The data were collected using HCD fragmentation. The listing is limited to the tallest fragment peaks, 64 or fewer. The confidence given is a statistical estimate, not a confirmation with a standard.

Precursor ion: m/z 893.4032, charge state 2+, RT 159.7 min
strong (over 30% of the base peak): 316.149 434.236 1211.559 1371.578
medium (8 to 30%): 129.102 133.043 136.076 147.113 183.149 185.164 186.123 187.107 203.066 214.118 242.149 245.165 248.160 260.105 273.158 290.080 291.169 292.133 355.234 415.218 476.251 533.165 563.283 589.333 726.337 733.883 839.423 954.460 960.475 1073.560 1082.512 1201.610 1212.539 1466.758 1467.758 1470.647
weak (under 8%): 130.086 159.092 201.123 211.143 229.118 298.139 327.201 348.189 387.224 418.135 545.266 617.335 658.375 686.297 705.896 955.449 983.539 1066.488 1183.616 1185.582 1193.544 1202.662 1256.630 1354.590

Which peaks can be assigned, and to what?
316.149,b3+
1371.578,y10+
434.236,y3+
1211.559,y9+
726.337,y5+
954.460,y7+
1470.647,y11+
248.160,y2+
563.283,y4+
1082.512,y8+
147.113,y1+
136.076,Y immonium
260.105,internal VC[Carbamidomethyl]
839.423,y6+
129.102,y1-H2O+
533.165,internal C[Carbamidomethyl]EQD
203.066,b2+
133.043,C(cam) immonium
415.218,b4+
290.080,internal C[Carbamidomethyl]E
545.266,y4-H2O+
130.086,y1-NH3+
418.135,internal C[Carbamidomethyl]EQ
387.224,a4+
201.123,internal DI-CO
686.297,y10++
298.139,b3-H2O+
1193.544,y9-H2O+
159.092,W immonium
229.118,internal DI

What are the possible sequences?
SDIVC[Carbamidomethyl]EQDIYEWTK
Confidence in the match: 99%

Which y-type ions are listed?
y1, y2, y3, y4, y5, y6, y7, y8, y9, y10 and y11.

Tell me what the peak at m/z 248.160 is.
m/z 248.160 is labelled y2+, which refers to the last 2 residues (TK), charge 1+.

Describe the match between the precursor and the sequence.
By calculation the m/z is 893.4036, which means an error of -0.5 ppm.

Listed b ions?
b2, b3 and b4.